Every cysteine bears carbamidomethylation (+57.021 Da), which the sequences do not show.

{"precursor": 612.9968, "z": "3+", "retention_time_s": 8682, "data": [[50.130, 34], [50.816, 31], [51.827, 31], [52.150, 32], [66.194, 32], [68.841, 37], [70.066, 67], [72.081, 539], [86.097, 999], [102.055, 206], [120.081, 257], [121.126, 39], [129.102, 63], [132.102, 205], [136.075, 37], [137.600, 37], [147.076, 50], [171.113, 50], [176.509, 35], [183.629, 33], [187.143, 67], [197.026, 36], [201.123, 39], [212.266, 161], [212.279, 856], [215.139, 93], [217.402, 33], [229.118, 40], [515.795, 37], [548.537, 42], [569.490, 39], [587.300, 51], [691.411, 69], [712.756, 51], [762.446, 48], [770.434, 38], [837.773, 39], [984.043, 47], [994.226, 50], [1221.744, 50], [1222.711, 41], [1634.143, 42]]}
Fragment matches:
72.081: imm. V
86.097: imm. L/I
102.055: imm. E
120.081: imm. F
132.102: y1
171.113: VA internal
187.143: a2
201.123: EV-CO internal
215.139: b2
229.118: EV internal
691.411: y6
762.446: y7
Peptide: LTADFDALEVANKIGFI (fairly confident)
Modifications: none
Elemental formula: C85H133N19O26
Error: +0.9 ppm
Matched intensity: 55%
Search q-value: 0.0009
Protein's organism: Cryptococcus neoformans

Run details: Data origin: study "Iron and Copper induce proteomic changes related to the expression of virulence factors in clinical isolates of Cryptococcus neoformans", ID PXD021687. Species sampled: Cryptococcus neoformans VNI. Sample details: strain: clinical isolate 2807 (VNI); material: cytoplasmic protein extract of yeast cells; medium: minimal medium. Digestion protease: trypsin. Acquisition instrument: Q Exactive HF.